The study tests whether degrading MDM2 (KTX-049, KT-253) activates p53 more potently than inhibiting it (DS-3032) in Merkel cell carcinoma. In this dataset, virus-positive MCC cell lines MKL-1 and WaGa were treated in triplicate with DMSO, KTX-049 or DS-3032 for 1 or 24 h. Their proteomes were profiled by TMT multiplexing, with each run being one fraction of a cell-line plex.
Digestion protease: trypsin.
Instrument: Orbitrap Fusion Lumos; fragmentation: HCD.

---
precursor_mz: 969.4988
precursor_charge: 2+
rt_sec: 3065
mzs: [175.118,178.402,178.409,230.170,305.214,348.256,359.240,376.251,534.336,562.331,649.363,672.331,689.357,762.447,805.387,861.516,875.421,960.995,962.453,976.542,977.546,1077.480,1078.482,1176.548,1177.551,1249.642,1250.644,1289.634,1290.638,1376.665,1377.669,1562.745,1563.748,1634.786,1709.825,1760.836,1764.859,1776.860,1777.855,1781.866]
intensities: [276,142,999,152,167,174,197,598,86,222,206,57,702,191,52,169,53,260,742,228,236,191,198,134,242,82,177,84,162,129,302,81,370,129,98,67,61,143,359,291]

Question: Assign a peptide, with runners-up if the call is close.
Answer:
1) [TMTpro]-AWSLVDSADNSEAIR (very high, 99%)

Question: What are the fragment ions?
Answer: y1 175.12, y3 359.24, y6 689.36, y8 875.42, y9 962.45, y10 1077.48, y11 1176.55, y12 1289.63, y13 1376.67, y14 1562.75, b1 376.25, b2 562.33, b3 649.36, b4 762.45, b5 861.52, b6 976.54, b9 1249.64, y6-NH3 672.33, a1 348.26, a2 534.34, cleaved tag 305.21, b6 iso1 977.55, y10 iso1 1078.48

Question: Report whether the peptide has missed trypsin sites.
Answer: No, none.

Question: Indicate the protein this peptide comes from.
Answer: Aftiphilin (AFTPH, Q6ULP2), residues 334 to 348.